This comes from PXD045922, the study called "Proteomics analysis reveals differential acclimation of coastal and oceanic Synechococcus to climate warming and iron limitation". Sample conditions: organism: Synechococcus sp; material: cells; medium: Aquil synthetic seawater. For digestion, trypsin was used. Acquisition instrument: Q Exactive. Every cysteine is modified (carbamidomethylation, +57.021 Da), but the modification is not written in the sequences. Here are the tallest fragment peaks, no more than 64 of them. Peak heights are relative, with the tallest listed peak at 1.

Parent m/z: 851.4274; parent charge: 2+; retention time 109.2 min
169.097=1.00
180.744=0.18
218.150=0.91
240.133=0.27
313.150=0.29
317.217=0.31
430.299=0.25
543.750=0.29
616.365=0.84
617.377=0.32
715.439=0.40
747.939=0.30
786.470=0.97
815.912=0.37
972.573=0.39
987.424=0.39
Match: APAGSCDASVAVGELVAK
Reliability: near certain, 99%
Calculated mass: 1700.8403 Da
Error: -0.1 ppm
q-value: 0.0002
Order not shown by the fragments: G4-A8, S9-V10, G13-E14, A17-K18
Identified fragments:
169.097=1.00 b2
180.744=0.18 ?
218.150=0.91 y2
240.133=0.27 b3
313.150=0.29 internal-PAGS
317.217=0.31 y3
430.299=0.25 y4
543.750=0.29 ?
616.365=0.84 y6
617.377=0.32 ?
715.439=0.40 y7
747.939=0.30 ?
786.470=0.97 y8
815.912=0.37 y17^2
972.573=0.39 y10
987.424=0.39 b11